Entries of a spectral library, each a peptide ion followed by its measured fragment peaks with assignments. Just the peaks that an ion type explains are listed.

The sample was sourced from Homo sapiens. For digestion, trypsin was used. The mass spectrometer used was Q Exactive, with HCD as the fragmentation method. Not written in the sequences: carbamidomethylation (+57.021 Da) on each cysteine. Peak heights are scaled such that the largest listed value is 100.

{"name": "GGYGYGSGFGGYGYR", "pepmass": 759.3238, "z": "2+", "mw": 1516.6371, "mz_array": [1240.5364, 1183.5139, 1020.4513, 963.4301, 876.3972, 819.3768, 672.3086, 395.2045, 335.1342, 307.1393, 278.1123, 250.1177, 221.0917, 193.0967, 175.1186, 136.0754, 120.0805], "intensity_array": [20, 16, 68, 25, 30, 12, 29, 8, 16, 8, 13, 8, 10, 11, 28, 100, 8], "ion": ["y12", "y11", "y10", "y9", "y8", "y7", "y6", "y3", "b4", "a4", "b3", "a3", "GY internal", "GY-CO internal", "y1", "immonium Y", "immonium F"]}
Conf.: high